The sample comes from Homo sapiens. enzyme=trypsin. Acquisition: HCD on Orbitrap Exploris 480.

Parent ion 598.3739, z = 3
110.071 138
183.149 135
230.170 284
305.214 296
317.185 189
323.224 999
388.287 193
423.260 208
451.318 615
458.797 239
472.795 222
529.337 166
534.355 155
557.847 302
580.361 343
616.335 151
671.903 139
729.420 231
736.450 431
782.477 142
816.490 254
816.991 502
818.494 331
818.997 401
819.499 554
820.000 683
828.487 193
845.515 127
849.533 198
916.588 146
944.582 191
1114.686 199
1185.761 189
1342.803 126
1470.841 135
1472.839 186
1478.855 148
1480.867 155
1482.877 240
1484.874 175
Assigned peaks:
451.318,y1 +K[+304.2071]
580.361,y2 +E
736.450,y4 +GV
849.533,y5 +L
317.185,b3++ +[+304.2071]-GRD
845.515,b5 +IV
423.260,b5++
944.582,b6 +V
472.795,b6++
529.337,b7++ +L
1114.686,b8 +G
557.847,b8++
1342.803,b10 +VE
671.903,b10++
616.335,b3-NH3
729.420,b4-NH3
828.487,b5-NH3
916.588,a6
305.214,whole tag
Proposed sequence: [+304.2071]-GRDIVVLGVEK[+304.2071] (confident)
Modified residues: a TMTpro tag on the N-terminus and a TMTpro tag on K11 | Formula: C68[13C]14H143N17[15N]4O22 | Calculated monoisotopic mass: 1792.1068 Da | Error: -3.8 ppm | Share of listed intensity explained: 42% | Bond coverage: 7 of 10 | Protein match: Proteasome subunit alpha type-7 (PSMA7, O14818) | Position in protein: 37-47 | Species: Homo sapiens | Observed mass: 1792.100 Da | Stretches of unproven order: G1-D3, I4-V5